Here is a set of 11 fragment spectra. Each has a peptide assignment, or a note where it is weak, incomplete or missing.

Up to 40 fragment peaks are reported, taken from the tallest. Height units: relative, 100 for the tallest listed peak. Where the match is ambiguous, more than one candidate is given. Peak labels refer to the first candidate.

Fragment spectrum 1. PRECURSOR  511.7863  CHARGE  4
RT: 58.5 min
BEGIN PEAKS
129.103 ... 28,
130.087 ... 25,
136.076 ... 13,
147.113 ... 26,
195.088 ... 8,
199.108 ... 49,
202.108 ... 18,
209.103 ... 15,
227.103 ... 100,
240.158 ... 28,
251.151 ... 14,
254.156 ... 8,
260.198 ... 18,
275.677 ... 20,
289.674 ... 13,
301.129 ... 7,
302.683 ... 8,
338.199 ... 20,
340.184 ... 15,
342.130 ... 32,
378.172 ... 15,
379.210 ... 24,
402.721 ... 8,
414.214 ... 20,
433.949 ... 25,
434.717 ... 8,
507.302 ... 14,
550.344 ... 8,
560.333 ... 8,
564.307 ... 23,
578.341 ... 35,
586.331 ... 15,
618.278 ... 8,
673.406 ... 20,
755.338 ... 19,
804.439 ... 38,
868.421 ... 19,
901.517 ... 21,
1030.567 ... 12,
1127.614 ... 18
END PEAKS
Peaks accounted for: 147.113: y1; 260.198: y2; 673.406: y5; 901.517: y7; 1030.567: y8; 1127.614: y9; 564.307: y9(2+); 507.302: b5; 254.156: b5(2+); 578.341: b6; 289.674: b6(2+); 338.199: b7(2+); 804.439: b8; 402.721: b8(2+); 129.103: y1-18; 130.087: y1-17; 560.333: b6-18; 550.344: a6; 342.130: PED internal; 379.210: AHGL internal; 414.214: LYH internal; 618.278: PEDLY internal; 755.338: PEDLYH internal; 136.076: immonium Y
Sequence: KAHGLAPEIPEDLYHLIK [firm]
Chemical formula: C95H150N24O26
Calculated monoisotopic mass: 2043.1153 Da
Specificity: one end was not made by the enzyme
Order not fixed by the main ion series: K1-L5, D12-L13, Y14-L16

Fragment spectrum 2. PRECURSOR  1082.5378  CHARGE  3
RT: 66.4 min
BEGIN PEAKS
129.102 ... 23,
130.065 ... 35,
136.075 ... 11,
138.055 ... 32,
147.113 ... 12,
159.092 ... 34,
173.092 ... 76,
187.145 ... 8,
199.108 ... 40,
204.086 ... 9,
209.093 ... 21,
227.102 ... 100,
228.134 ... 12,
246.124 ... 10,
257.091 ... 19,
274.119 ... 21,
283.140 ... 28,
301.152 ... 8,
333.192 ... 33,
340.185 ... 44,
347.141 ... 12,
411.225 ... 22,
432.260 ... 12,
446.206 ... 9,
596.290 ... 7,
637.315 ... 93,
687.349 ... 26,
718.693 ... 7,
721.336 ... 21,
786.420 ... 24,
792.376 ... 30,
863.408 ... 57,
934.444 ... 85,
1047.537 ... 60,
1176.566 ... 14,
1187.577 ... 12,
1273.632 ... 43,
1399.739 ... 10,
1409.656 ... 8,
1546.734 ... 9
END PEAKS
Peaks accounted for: 147.113: y1; 333.192: y2; 432.260: y3; 721.336: y5; 792.376: y6; 863.408: y7; 934.444: y8; 1047.537: y9; 1176.566: y10; 1273.632: y11; 637.315: y11(2+); 1546.734: y13; 129.102: y1-18; 199.108: PE-28 internal; 209.093: PE-18 internal; 227.102: PE internal; 246.124: WS-28 internal; 274.119: WS internal; 340.185: PEL internal; 411.225: PELA internal; 159.092: immonium W
Sequence: DLAVEGNEIIREAC[+57.0215]KWSPELAAAC[+57.0215]EVWK at M+1 [good]
Chemical formula: C142H222N38O45S2
Calculated monoisotopic mass: 3243.5693 Da
Order not fixed by the main ion series: D1-K15, W16-S17, C24-E25

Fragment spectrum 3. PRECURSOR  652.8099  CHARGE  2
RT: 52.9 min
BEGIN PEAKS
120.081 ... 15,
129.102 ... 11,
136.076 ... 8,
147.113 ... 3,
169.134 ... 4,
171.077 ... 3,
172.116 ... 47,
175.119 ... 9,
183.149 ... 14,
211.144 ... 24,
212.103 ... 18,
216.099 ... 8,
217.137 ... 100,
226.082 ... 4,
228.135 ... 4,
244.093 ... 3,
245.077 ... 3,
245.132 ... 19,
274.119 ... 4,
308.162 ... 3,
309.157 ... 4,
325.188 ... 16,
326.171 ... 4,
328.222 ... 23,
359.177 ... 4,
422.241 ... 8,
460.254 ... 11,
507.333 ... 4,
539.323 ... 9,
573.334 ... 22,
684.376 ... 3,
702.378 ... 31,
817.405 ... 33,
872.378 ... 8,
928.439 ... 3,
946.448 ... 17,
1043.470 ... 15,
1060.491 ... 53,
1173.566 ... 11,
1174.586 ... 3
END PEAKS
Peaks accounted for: 460.254: y4; 573.334: y5; 702.378: y6; 817.405: y7; 946.448: y8; 1060.491: y9; 1173.566: y10; 245.132: b2; 359.177: b3; 928.439: y8-18; 1043.470: y9-17; 217.137: a2; 216.099: NE-28 internal; 226.082: NE-18 internal; 228.135: LN internal; 244.093: NE internal; 245.077: ED internal
Sequence: MLNEDELRDAV [firm]
Chemical formula: C53H89N15O21S
Calculated monoisotopic mass: 1303.6078 Da
Specificity: one end was not made by the enzyme
Order not fixed by the main ion series: R8-V11

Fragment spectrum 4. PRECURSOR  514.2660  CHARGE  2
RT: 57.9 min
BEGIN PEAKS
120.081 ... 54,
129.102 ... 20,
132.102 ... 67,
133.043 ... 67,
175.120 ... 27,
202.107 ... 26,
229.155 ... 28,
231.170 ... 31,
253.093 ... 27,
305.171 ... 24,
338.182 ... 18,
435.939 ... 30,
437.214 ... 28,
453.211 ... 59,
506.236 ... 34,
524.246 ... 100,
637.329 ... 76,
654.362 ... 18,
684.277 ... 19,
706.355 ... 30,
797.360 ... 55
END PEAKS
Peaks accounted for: 132.102: y1; 231.170: y2; 338.182: b3; 453.211: b4; 524.246: b5; 637.329: b6; 797.360: b7; 506.236: b5-18; 253.093: HD internal; 437.214: LHDA internal; 133.043: immonium C(cam)
Sequence: SLHDALC[+57.0215]VL [firm]
Chemical formula: C44H74N12O14S
Calculated monoisotopic mass: 1026.5168 Da
Specificity: one end was not made by the enzyme
Order not fixed by the main ion series: S1-H3

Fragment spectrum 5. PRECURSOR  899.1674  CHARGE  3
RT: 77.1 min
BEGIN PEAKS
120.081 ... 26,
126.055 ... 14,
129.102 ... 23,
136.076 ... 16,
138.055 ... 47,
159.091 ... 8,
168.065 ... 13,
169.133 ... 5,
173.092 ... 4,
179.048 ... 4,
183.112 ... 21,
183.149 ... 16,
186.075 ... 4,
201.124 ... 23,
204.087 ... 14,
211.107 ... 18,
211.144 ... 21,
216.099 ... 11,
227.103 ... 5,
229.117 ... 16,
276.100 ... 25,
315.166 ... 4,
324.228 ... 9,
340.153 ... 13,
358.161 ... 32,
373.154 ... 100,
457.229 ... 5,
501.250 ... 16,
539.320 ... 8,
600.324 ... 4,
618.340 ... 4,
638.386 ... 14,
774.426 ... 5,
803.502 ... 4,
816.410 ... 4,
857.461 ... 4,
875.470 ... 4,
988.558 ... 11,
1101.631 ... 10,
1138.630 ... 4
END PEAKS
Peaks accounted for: 179.048: y1; 276.100: y2; 373.154: y3; 501.250: y4; 600.324: y5; 1138.630: y10; 229.117: b2; 358.161: b3; 457.229: b4; 211.107: b2-18; 340.153: b3-18; 201.124: a2; 183.149: LP-28 internal; 211.144: LP internal; 216.099: SQ internal; 315.166: SQV internal; 324.228: ILP internal; 539.320: PLLSQ internal; 638.386: PLLSQV internal
Sequence: EVEVPVVGGHAGVTILPLLSQVKPPC[+57.0215] [good]
Chemical formula: C122H203N31O35S
Calculated monoisotopic mass: 2694.4779 Da
Specificity: one end was not made by the enzyme
Order not fixed by the main ion series: E1-V2, P5-L16, P17-Q21

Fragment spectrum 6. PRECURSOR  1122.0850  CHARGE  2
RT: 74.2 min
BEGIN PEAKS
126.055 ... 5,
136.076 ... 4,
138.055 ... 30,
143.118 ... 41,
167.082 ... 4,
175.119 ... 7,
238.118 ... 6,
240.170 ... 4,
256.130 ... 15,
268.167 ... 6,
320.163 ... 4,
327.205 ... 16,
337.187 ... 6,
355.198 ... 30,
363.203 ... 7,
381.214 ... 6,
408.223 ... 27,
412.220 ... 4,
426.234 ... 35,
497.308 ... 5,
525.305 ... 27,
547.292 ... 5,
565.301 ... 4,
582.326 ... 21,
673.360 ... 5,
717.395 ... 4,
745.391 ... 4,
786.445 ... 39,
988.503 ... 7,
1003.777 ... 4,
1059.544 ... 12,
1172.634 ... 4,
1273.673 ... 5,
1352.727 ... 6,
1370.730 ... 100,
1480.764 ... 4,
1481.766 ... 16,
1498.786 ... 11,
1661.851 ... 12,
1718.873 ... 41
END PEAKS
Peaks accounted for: 175.119: y1; 673.360: y6; 786.445: y7; 988.503: y9; 1059.544: y10; 1172.634: y11; 1273.673: y12; 1370.730: y13; 1498.786: y14; 1661.851: y15; 1718.873: y16; 268.167: b2; 355.198: b3; 426.234: b4; 525.305: b5; 582.326: b6; 745.391: b7; 1352.727: y13-18; 1480.764: y14-18; 1481.766: y14-17; 337.187: b3-18; 408.223: b4-18; 143.118: a1; 240.170: a2; 327.205: a3; 497.308: a5; 717.395: a7; 238.118: PSA-18 internal; 256.130: PSA internal; 320.163: VGY internal; 412.220: PSAVG internal; 136.076: immonium Y
Sequence: [+57.0215]-IPSAVGYQPTLASDLGALQER [fair]

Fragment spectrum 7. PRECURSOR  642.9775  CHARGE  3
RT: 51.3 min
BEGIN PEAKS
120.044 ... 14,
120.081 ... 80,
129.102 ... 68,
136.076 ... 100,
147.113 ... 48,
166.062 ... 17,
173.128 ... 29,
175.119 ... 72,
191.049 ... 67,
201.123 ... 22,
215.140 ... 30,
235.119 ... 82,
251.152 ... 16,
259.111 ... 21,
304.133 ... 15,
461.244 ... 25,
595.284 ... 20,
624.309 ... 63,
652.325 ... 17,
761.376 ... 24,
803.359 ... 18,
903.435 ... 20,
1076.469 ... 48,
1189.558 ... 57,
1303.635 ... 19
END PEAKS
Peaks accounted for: 175.119: y1; 461.244: y4; 624.309: y5; 761.376: y6; 1076.469: y9; 1189.558: y10; 595.284: y10(2+); 191.049: b1; 304.133: b2; 173.128: LS-28 internal; 201.123: LS internal; 235.119: PH internal; 251.152: HI internal; 136.076: immonium Y
Sequence: [+43.0058]-M[+15.9949]LSPHILGEEHYNTAR [good]
Chemical formula: C82H127N25O27S
Calculated monoisotopic mass: 1925.9054 Da
Order not fixed by the main ion series: S3-I6, G8-E10, N13-A15

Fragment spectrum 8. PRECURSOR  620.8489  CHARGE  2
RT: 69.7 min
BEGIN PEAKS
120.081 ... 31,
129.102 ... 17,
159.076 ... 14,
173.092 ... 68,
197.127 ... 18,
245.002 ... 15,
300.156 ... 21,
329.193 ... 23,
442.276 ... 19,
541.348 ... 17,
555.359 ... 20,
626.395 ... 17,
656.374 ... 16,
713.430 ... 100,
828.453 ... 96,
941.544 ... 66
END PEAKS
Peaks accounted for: 173.092: y2; 329.193: y3; 442.276: y4; 555.359: y5; 626.395: y6; 713.430: y7; 828.453: y8; 941.544: y9; 300.156: b3; 159.076: a2
Sequence: ADILDSALLRPG [firm]
Chemical formula: C54H93N15O18
Calculated monoisotopic mass: 1239.6823 Da
Specificity: one end was not made by the enzyme
Order not fixed by the main ion series: A1-I3, P11-G12

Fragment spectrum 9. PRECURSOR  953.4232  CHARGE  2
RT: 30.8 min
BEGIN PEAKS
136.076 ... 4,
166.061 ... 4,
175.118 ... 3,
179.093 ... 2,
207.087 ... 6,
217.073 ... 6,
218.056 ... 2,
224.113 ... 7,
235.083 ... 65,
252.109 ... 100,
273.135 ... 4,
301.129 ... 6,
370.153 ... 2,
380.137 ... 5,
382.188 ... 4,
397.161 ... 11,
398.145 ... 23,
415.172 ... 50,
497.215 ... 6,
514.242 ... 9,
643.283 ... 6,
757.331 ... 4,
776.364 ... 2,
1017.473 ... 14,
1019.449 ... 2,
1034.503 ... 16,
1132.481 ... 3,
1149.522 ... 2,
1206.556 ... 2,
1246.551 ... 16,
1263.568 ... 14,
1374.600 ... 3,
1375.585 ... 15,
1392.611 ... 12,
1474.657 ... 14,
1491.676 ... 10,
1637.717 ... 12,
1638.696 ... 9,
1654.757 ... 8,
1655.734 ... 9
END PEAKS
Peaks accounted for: 1034.503: y9; 1149.522: y10; 1206.556: y11; 1263.568: y12; 1392.611: y13; 1491.676: y14; 1654.757: y15; 252.109: b2; 415.172: b3; 514.242: b4; 643.283: b5; 757.331: b7; 1017.473: y9-17; 1132.481: y10-17; 1246.551: y12-17; 1374.600: y13-18; 1375.585: y13-17; 1474.657: y14-17; 1637.717: y15-17; 235.083: b2-17; 397.161: b3-18; 398.145: b3-17; 497.215: b4-17; 224.113: a2; 273.135: HY-28 internal; 301.129: HY internal; 136.076: immonium Y
Sequence: NHYVEGGDAGNRENFIN [good]
Chemical formula: C80H116N26O29
Calculated monoisotopic mass: 1904.8402 Da
Specificity: one end was not made by the enzyme
Order not fixed by the main ion series: N1-H2, A9-N17

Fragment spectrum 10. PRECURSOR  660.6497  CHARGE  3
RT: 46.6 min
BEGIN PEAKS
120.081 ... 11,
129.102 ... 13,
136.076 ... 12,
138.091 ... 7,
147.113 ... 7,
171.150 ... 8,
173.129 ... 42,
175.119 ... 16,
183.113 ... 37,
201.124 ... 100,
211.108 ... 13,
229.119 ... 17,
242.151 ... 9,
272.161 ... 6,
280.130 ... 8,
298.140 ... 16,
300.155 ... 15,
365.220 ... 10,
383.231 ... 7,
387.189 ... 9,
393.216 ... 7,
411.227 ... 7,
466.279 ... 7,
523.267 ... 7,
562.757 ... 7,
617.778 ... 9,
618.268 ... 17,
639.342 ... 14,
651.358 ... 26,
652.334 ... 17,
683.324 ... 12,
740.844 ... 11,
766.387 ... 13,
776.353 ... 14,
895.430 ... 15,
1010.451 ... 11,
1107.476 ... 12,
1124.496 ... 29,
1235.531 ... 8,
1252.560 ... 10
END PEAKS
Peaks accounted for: 147.113: y1; 466.279: y3; 651.358: y5; 766.387: y6; 895.430: y7; 1010.451: y8; 1124.496: y9; 562.757: y9(2+); 1252.560: y10; 683.324: y11(2+); 740.844: y12(2+); 776.353: y13(2+); 229.119: b2; 129.102: y1-18; 1107.476: y9-17; 1235.531: y10-17; 617.778: y10-18(2+); 618.268: y10-17(2+); 211.108: b2-18; 298.140: b3-18; 411.227: b4-18; 201.124: a2; 242.151: LQ internal; 272.161: SLA internal; 300.155: LAD internal; 387.189: SLAD internal; 136.076: immonium Y
Sequence: EVSLADLQNDEDNAYRK [firm]
Chemical formula: C82H130N24O33
Calculated monoisotopic mass: 1978.9232 Da
Specificity: one end was not made by the enzyme
Order not fixed by the main ion series: E1-V2, S3-L4, N13-A14, Y15-R16

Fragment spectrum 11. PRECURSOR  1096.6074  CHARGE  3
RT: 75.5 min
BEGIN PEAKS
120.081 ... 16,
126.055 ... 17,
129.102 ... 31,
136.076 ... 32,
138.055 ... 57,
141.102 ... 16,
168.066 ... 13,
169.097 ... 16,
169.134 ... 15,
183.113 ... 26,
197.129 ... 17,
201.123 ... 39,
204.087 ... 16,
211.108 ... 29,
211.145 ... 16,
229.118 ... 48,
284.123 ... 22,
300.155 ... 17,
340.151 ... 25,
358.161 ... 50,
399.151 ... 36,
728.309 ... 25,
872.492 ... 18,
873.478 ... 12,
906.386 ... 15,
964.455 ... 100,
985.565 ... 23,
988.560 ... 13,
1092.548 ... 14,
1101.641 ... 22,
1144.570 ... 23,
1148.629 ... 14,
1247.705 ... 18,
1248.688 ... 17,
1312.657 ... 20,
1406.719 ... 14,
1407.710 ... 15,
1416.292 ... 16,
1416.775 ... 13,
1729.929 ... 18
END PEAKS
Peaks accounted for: 964.455: y8; 1092.548: y9; 1406.719: y12; 1729.929: y15; 229.118: b2; 358.161: b3; 129.102: y1-18; 211.108: b2-18; 340.151: b3-18; 201.123: a2; 120.081: immonium F
Sequence: EVEVPVVGGHAGVTILPLLSQVKPPC[+57.0215]SFTQK at M+1 [tentative]

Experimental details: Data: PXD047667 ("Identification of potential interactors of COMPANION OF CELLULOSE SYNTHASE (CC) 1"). The sample analysed here came from Arabidopsis thaliana. Immunoprecipitation-mass spectrometry to identify proteins interacting with COMPANION OF CELLULOSE SYNTHASE 1 (CC1), a cellulose synthase complex component that maintains cellulose synthesis under salt stress. GFP-CC1 expressed in the cc1cc2 double mutant was pulled down with anti-GFP beads, with the plasma membrane marker GFP-Lti6b as negative control. Sample conditions: material: seedlings; time: 10 days growth; medium: liquid half-strength Murashige and Skoog with 1% sucrose; extract: microsomal fraction, anti-GFP immunoprecipitation. The peptides come from proteins digested with trypsin. MS2 spectra: HCD, acquired on Q Exactive HF.